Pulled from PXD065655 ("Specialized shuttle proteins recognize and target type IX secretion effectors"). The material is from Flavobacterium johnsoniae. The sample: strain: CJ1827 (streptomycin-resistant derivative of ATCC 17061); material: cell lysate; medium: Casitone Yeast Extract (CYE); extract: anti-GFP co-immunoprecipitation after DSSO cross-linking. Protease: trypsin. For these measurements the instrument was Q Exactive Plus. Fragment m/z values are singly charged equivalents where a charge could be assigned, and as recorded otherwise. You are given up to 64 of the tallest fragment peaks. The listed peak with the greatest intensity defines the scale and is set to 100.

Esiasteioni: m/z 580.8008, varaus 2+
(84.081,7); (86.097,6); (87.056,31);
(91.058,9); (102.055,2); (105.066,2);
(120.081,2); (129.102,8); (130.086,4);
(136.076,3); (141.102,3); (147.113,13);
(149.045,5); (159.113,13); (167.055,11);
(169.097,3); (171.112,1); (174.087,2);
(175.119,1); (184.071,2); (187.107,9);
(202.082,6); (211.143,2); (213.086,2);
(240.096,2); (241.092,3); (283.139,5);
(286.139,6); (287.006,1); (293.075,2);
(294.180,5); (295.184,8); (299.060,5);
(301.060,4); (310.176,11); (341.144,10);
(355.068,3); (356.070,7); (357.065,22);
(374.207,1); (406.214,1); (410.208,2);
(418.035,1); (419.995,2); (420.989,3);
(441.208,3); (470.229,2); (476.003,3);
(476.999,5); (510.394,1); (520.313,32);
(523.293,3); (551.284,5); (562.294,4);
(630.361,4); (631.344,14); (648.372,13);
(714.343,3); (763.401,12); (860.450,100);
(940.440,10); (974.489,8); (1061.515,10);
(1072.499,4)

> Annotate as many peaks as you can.
147.11	y1 +K
310.18	y2 +Y
520.31	y4 +PI
648.37	y5 +Q
763.40	y6 +D
860.45	y7 +P
974.49	y8 +N
1061.52	y9 +S
187.11	b2 +VS
129.10	y1-H2O
130.09	y1-NH3
631.34	y5-NH3
169.10	b2-H2O
283.14	b3-H2O
159.11	a2
174.09	internal SN-CO
184.07	internal SN-H2O
202.08	internal SN
211.14	internal PI
213.09	internal PD
341.14	internal PDQ
374.21	internal PIY
551.28	internal PDQPI
714.34	internal PDQPIY
84.08	K-NH3 immonium
86.10	L/I immonium
87.06	N immonium
136.08	Y immonium

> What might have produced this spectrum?
VSNPDQPIYK, probability 0.99

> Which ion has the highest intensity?
The peak at m/z 860.450 is the ion y7, which here means the last 7 residues (PDQPIYK), charge 1+.

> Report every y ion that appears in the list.
y1, y2, y4, y5, y6, y7, y8 and y9.